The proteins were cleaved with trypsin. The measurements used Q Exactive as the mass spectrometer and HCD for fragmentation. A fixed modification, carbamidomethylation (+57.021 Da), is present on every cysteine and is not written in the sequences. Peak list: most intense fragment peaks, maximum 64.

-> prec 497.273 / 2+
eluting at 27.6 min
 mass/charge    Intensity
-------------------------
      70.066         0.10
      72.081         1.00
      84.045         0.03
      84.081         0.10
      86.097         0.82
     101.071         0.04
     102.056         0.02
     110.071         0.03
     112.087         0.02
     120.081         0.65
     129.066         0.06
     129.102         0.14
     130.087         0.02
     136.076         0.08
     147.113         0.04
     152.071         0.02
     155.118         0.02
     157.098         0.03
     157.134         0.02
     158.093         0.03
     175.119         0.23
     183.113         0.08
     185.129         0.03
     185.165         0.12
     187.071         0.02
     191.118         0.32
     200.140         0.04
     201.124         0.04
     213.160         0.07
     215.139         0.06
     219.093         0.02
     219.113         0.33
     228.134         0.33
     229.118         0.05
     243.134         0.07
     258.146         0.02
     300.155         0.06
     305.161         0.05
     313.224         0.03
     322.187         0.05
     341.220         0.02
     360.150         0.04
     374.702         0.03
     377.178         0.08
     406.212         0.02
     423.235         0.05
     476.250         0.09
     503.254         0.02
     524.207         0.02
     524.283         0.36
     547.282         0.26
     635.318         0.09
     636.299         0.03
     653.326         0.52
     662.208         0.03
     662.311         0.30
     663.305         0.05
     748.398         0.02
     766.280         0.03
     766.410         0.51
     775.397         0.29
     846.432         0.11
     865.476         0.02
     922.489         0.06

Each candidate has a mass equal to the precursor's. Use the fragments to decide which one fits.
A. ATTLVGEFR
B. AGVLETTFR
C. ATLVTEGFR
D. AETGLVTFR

It's B: AGVLETTFR. The number of matched b and y ions is 3 for A, 10 for B, 3 for C and 4 for D.

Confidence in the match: 0.99
Matched peaks: 72.081 = Imm-V, 84.045 = Imm-E-18, 86.097 = Imm-L/I, 101.071 = a2, 102.056 = Imm-E, 112.087 = Imm-R-17, 120.081 = Imm-F, 129.066 = b2, 129.102 = int(GV-28), 157.098 = int(GV), 158.093 = y1-17, 175.119 = y1, 185.165 = int(VL-28), 200.140 = a3, 213.160 = int(VL), 215.139 = int(LE-28), 228.134 = b3, 243.134 = int(LE), 305.161 = y2-17, 313.224 = a4, 322.187 = y2, 341.220 = b4, 374.702 = y6-18(2+), 406.212 = y3-17, 423.235 = y3, 524.283 = y4, 635.318 = y5-18, 636.299 = y5-17, 653.326 = y5, 748.398 = y6-18, 766.410 = y6, 865.476 = y7
Probably co-isolated: FALDAVSDR, charge 2, m/z 497.25; its peaks: 219.113 = b2, 377.178 = y3, 547.282 = y5, 662.311 = y6, 775.397 = y7, 846.432 = y8